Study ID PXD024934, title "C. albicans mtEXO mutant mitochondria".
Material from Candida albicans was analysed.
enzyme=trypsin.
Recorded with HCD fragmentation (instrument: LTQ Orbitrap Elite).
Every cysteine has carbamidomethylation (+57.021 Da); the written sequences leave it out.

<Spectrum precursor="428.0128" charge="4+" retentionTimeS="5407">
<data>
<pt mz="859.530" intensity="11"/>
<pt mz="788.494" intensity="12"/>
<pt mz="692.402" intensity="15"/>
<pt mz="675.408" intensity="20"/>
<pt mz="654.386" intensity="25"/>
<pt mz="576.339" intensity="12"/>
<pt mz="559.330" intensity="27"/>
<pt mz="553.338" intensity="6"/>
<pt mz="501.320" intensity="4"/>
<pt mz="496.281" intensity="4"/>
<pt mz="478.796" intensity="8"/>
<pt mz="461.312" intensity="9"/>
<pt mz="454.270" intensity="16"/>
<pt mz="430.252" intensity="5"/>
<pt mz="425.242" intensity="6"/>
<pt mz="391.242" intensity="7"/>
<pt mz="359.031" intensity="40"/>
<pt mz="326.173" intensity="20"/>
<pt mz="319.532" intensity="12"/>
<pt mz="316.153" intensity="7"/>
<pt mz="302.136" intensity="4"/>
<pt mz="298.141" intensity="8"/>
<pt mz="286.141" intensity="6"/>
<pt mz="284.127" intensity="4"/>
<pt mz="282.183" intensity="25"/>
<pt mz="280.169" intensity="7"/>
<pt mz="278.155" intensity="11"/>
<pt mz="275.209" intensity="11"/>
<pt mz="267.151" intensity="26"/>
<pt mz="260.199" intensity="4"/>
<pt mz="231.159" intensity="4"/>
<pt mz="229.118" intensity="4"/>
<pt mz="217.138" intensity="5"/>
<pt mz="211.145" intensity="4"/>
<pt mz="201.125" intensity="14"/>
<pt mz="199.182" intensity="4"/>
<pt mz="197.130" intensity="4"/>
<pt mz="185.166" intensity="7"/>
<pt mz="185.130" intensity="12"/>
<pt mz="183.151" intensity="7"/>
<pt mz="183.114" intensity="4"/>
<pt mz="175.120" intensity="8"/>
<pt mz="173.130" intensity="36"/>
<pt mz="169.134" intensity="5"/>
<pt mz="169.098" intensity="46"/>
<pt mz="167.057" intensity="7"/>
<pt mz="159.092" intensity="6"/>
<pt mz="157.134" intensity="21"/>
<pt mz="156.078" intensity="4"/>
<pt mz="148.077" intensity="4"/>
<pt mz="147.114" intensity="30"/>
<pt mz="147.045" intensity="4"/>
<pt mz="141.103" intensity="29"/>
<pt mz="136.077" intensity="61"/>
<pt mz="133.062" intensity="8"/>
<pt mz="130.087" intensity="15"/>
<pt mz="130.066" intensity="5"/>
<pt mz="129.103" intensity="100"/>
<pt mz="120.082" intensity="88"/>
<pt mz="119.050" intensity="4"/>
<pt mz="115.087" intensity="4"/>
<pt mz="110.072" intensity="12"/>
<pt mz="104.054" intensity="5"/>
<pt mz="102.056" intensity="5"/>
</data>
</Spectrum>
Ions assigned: {"y1": 147.114, "y2": 275.209, "y4": 461.312, "y4^2": 231.159, "y5": 576.339, "y6": 675.408, "y7": 788.494, "y8": 859.530, "y9^2": 478.796, "y9^3": 319.532, "b2": 201.125, "b6": 654.386, "y1-18": 129.103, "y1-17": 130.087, "b2-18": 183.114, "a2": 173.130, "int. PAI": 282.183, "int. VDS-18": 284.127, "int. VDS": 302.136, "int. PLD": 326.173, "int. PLDV": 425.242, "int. KPLD": 454.270, "int. PAIVD": 496.281}
Peptide: SIKPLDVPAIVDSVKK (confidence 99%)
Modifications: none
Elemental formula: C78H137N19O23
Calculated mass: 1708.0135 Da
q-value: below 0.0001
From protein: Pyruvate dehydrogenase E1 component subunit beta (PDB1, Q5A5V6)
Protein's organism: Candida albicans
Neutral mass: 1708.022 Da